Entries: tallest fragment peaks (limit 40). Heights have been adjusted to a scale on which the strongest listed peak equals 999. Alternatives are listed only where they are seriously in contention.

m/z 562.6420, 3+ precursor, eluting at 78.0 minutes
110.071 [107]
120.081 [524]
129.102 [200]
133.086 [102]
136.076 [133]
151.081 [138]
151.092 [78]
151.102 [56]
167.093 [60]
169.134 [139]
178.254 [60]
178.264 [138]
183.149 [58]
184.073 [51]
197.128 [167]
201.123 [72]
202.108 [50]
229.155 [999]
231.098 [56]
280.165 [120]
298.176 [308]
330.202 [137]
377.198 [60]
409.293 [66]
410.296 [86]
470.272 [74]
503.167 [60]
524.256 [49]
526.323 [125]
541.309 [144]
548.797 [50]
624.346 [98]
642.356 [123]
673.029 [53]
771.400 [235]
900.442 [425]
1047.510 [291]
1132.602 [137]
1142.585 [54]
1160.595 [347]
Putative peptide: RAELATEEFLPVTPI 99%
Modified residues: none
Chemical formula: C77H124N18O24
Mass error: +0.3 ppm
Matched intensity: 75%
Protein match: 26S proteasome non-ATPase regulatory subunit 2 (PSMD2, Q13200)
Explained peaks: 229.155 = y2 +PI, 330.202 = y3 +T, 526.323 = y5 +PV, 470.272 = b4, 541.309 = b5 +A, 642.356 = b6 +T, 771.400 = b7 +E, 900.442 = b8 +E, 1047.510 = b9 +F, 524.256 = b9++, 1160.595 = b10 +L, 624.346 = b6-H2O, 377.198 = b7-H2O++, 1142.585 = b10-H2O, 1132.602 = a10, 169.134 = internal-PV-CO, 197.128 = internal-PV, 201.123 = internal-VT, 231.098 = internal-TE, 280.165 = internal-PVT-H2O, 298.176 = internal-PVT, 120.081 = immonium F

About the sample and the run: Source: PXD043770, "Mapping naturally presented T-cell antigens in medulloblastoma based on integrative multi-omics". Origin (species): Homo sapiens. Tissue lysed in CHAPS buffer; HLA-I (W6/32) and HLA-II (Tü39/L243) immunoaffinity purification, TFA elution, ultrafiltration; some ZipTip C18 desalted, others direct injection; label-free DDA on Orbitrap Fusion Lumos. Conditions of this sample: material: brain tumor tissue; clinical group: medulloblastoma; extract: HLA class II immunoprecipitation (Tü39 and L243). Enzyme: none (no digestion step). Acquisition details: instrument Orbitrap Fusion Lumos, fragmentation HCD.